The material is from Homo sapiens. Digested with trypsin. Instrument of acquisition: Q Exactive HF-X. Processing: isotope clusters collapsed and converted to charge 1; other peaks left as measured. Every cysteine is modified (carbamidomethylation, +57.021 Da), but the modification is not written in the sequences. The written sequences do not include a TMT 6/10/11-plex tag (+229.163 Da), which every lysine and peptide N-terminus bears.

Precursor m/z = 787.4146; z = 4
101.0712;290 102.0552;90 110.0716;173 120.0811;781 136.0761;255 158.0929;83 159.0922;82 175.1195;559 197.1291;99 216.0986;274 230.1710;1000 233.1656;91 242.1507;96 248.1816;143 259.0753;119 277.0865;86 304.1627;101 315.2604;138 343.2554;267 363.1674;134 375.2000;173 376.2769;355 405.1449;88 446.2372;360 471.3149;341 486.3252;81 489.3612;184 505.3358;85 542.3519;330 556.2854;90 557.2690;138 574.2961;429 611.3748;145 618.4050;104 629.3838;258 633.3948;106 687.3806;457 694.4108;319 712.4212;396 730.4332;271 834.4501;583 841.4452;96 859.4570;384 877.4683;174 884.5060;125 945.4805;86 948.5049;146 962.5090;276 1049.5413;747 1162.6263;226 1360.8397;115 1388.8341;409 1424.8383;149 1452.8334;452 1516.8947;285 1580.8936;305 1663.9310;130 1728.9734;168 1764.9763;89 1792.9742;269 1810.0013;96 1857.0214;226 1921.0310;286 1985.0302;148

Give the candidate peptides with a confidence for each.
IQASTM[+15.9949]AFKQM[+15.9949]EQISQFLQAAER
Estimated confidence: near certain

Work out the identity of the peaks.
{"230.1710": "intact tag", "120.0811": "imm F", "1049.5413": "y9", "834.4501": "y7", "175.1195": "y1", "687.3806": "y6", "1452.8334": "b9", "574.2961": "y5", "1388.8341": "b9-CH4SO", "712.4212": "b5-H2O", "859.4570": "b6-H2O", "446.2372": "y4", "471.3149": "b2", "542.3519": "b3", "1580.8936": "b10", "101.0712": "imm Q", "1921.0310": "b13-CH4SO", "1516.8947": "b10-CH4SO", "962.5090": "y8", "216.0986": "int(SQ)", "730.4332": "b5", "1792.9742": "b12-CH4SO", "343.2554": "b1", "629.3838": "b4", "1162.6263": "y10", "877.4683": "b6", "375.2000": "y3", "1424.8383": "a9", "1985.0302": "b13", "948.5049": "b7", "611.3748": "b4-H2O", "315.2604": "a1", "557.2690": "y5-NH3", "363.1674": "int(SQF)", "1663.9310": "b11-CH4SO", "884.5060": "b7-CH4SO", "259.0753": "int(M[+15.9949]E-H2O)", "633.3948": "int(FKQ)", "304.1627": "y2", "242.1507": "int(QI)", "102.0552": "imm E", "556.2854": "y5-H2O", "405.1449": "int(QM[+15.9949]E)", "945.4805": "y8-NH3", "277.0865": "int(M[+15.9949]E)", "505.3358": "int(FK)", "158.0929": "y1-NH3", "486.3252": "int(KQ)"}

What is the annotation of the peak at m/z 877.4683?
Ion: b6. m/z: 877.4683. Corresponds to the first 6 residues (IQASTM), charge 1+.

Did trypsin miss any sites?
The number of missed sites is 1: after K9.